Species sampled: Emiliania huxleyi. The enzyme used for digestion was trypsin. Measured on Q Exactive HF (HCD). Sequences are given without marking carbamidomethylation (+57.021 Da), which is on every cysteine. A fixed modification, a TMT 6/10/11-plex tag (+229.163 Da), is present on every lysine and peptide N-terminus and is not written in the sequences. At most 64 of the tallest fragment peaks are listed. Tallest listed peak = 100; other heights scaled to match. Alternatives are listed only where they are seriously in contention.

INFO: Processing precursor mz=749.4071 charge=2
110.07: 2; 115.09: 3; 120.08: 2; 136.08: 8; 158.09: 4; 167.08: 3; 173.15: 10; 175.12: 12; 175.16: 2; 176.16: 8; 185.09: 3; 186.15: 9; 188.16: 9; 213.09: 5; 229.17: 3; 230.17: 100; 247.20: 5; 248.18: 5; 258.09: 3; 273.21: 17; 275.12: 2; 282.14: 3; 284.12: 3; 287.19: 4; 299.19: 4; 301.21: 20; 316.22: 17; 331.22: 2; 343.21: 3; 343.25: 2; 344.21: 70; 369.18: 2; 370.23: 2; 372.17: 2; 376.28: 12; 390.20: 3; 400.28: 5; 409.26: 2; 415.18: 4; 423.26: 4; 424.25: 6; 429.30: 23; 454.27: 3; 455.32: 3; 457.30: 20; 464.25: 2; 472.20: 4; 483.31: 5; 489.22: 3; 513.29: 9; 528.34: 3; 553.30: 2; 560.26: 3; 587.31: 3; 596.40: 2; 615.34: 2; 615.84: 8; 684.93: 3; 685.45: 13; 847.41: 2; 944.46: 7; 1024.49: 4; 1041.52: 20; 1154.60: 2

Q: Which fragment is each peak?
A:
* 175.12 = y_1
* 489.22 = y_4
* 560.26 = y_5
* 847.41 = y_8
* 944.46 = y_9
* 1041.52 = y_10
* 1154.60 = y_11
* 344.21 = b_1
* 457.30 = b_2
* 158.09 = y_1-NH3
* 415.18 = y_3-NH3
* 472.20 = y_4-NH3
* 1024.49 = y_10-NH3
* 316.22 = a_1
* 429.30 = a_2
* 282.14 = int. PPS
* 369.18 = int. PPSS
* 553.30 = int. PPSSIA
* 230.17 = tag ion

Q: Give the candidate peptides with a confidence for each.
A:
  NLPPSSIAGPCR 99%

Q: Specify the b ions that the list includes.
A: b1 and b2.